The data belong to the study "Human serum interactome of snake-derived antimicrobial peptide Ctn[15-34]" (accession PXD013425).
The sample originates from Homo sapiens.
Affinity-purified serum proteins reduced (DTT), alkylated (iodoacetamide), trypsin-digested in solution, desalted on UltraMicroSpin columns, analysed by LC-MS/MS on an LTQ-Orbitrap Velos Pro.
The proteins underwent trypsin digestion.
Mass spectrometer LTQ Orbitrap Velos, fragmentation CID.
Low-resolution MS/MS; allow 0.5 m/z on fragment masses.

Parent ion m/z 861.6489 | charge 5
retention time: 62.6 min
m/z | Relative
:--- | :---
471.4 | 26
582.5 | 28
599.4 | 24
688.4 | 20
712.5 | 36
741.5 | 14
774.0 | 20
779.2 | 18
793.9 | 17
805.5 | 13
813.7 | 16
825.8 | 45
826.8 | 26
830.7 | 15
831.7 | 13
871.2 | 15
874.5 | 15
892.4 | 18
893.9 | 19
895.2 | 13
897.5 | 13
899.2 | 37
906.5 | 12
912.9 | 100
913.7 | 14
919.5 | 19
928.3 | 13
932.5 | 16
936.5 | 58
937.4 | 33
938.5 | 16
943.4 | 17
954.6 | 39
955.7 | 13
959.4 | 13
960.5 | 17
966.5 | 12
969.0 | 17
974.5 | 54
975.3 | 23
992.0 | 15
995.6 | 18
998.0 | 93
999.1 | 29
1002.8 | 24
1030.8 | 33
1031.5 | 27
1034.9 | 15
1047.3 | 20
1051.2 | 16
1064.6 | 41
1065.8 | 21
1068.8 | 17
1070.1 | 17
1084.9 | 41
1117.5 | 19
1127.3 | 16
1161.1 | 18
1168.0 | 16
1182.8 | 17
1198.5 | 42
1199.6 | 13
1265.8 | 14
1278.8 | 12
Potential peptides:
* NTLIIYLDKVSHSEDDC[Carbamidomethyl]LAFKVHQYFNVELIQPGAVK - 0.90
Modifications: carbamidomethylation on C17
Molecular formula: C196H303N49O58S
Mass error: +2.2 ppm
Matched intensity: 20%
Cleavages seen: 7 of 36
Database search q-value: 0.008
From protein: Complement C3 (C3, P01024)
Position in protein: 1442-1478
Observed mass: 4303.208 Da
Annotated peaks: 471.4 [y5], 599.4 [y6], 712.5 [y7], 825.8 [y8], 826.8 [y8 isotope], 954.6 [y9], 955.7 [y9 isotope], 1002.8 [b17^2+], 1084.9 [b27^3+], 1198.5 [b30^3+]